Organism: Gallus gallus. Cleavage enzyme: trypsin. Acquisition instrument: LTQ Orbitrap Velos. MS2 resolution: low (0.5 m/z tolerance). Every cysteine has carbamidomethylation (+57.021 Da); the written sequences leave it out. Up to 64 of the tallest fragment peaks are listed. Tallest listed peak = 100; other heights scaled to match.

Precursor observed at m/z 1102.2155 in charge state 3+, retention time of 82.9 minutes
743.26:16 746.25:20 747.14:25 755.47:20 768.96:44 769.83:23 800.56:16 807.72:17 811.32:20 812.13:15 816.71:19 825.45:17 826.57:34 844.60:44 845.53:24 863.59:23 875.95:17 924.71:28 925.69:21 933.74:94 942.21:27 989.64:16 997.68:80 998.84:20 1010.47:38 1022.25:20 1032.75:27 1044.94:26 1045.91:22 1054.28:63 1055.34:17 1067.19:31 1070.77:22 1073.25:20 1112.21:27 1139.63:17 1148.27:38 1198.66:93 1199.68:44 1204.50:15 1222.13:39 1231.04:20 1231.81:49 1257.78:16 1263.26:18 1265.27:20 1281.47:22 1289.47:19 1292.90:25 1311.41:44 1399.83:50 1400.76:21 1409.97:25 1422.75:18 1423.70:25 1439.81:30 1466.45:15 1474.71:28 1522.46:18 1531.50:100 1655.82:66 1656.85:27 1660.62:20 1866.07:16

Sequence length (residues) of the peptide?
The peptide has 30 residues.

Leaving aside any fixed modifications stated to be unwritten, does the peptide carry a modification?
No modification to report.

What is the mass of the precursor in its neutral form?
Neutral mass: 3303.625 Da; formula: (m/z − 1.00728) × 3.

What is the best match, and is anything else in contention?
SRLESLGTPGTWNHITDQIGMFSFTGLNPK [high]

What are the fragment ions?
y8: 863.59
y11: 1198.66
y13: 1439.81
y15: 1655.82
y22^2: 1231.04
b8: 844.60
b13: 1399.83
b14^2: 768.96
b15^2: 825.45
b17: 1866.07
b17^2: 933.74
b18^2: 997.68
b19^2: 1054.28
b21^2: 1148.27
b23^2: 1265.27
y13-17: 1422.75
b8-18: 826.57
b16^2 or y16-18^2: 875.95
b17-18^2 or b9-17: 924.71
y9 or y18^2: 1010.47
y27^2 or b27^2: 1474.71
b28-18^2 or y28-18^2: 1522.46
y28^2 or b28^2: 1531.50
b8 iso1: 845.53
y11 iso1: 1199.68
b13 iso1: 1400.76
y15 iso1: 1656.85